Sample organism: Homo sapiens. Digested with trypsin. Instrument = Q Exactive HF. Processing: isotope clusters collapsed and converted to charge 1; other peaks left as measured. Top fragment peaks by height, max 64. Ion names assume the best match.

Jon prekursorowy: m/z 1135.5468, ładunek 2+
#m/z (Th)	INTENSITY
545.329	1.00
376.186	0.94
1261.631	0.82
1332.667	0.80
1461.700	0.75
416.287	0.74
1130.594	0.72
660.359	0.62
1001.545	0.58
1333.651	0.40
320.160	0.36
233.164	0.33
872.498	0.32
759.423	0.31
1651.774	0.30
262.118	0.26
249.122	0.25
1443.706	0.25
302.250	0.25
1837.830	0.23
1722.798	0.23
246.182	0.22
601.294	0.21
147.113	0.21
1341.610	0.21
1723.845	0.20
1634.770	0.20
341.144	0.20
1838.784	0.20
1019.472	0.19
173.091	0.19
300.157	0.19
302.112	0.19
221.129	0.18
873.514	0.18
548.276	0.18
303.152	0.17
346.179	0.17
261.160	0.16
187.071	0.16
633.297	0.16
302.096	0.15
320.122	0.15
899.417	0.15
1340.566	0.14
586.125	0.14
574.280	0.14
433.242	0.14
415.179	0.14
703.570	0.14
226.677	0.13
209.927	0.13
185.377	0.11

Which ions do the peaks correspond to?
147.113 y1
246.182 y2
416.287 y4
545.329 y5
660.359 y6
759.423 y7
872.498 y8
1001.545 y9
1130.594 y10
1261.631 y11
1332.667 y12
1461.700 y13
1651.774 y14
1722.798 y15
1837.830 y16
173.091 b2
320.160 b3
433.242 b4
548.276 b5
1443.706 y13-H2O
1634.770 y14-NH3
601.294 b6-H2O
187.071 int. DA
221.129 int. TF-CO
233.164 int. FL-CO
249.122 int. TF
261.160 int. FL
262.118 int. AW[Trp->Kynurenin]
300.157 int. LDA
302.096 int. DEG
302.112 int. W[Trp->Kynurenin]E-H2O
320.122 int. W[Trp->Kynurenin]E
376.186 int. FLD
415.179 int. DEGL

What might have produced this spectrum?
ATFLDAW[Trp->Kynurenin]EAMEELVDEGLVK
Confidence: 90%

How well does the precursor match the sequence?
theoretical_mz=1135.5485; error=-1.5 ppm.

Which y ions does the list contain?
y1, y2, y4, y5, y6, y7, y8, y9, y10, y11, y12, y13, y14, y15 and y16.